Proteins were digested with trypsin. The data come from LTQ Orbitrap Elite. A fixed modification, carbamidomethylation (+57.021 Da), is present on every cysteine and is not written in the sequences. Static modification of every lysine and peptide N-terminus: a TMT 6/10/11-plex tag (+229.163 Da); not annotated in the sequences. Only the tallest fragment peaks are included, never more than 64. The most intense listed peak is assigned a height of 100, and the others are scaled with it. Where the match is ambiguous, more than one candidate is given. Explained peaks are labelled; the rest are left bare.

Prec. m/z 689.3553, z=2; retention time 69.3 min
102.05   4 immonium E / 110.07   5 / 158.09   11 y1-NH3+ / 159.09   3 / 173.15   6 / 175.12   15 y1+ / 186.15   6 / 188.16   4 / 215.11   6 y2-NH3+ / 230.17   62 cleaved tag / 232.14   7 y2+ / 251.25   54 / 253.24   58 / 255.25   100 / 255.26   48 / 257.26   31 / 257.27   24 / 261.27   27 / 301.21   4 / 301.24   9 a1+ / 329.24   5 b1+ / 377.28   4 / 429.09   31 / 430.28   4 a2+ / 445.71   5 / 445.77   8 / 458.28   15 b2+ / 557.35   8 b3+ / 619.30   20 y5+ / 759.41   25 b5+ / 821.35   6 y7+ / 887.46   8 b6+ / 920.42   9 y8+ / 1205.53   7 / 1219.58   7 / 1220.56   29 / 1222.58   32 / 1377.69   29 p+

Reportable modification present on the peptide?
No, nothing to report.

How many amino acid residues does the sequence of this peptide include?
The peptide is 10 residues long.

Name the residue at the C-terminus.
Arginine, i.e. R.

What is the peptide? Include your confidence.
VEVSDQCVGR (0.99)

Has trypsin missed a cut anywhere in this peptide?
It has none.